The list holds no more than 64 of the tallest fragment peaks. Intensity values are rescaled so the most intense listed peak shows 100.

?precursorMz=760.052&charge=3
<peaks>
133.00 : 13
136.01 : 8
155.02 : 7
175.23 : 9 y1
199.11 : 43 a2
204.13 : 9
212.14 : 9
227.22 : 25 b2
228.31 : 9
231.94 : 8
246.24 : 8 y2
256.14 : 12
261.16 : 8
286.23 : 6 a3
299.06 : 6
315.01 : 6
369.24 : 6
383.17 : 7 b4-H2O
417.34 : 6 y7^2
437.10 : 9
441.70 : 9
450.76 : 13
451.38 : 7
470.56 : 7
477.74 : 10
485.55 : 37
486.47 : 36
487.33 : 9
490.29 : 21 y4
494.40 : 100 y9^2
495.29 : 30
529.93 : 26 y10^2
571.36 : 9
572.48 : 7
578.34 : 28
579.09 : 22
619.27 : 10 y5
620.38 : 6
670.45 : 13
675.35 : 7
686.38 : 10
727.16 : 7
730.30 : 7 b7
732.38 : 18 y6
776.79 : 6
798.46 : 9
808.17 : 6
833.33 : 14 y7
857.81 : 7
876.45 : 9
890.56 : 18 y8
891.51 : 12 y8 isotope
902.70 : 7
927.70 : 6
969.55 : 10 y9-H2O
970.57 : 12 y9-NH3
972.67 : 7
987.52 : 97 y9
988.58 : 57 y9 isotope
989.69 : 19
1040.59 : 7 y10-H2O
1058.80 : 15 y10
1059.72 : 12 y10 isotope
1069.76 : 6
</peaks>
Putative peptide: LISSSELSTAAC[Carbamidomethyl]APGTLEMLAR
Confidence: 99%
Bonds covered: 11 of 21
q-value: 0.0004
Source protein: PrkA family serine protein kinase (BK022_07615, A0A1S1P685)
Measured neutral mass: 2277.134 Da
Residues the ladder does not order: S3-L7, S8-C12, M19-L20

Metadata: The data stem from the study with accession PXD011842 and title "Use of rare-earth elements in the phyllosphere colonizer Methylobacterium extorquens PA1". Derived from Methylorubrum extorquens PA1. Recorded for this sample: strain: PA1; material: bacterial cells. Proteins were digested with trypsin. Acquisition: HCD on Orbitrap Fusion. Low-resolution MS/MS; allow 0.5 m/z on fragment masses.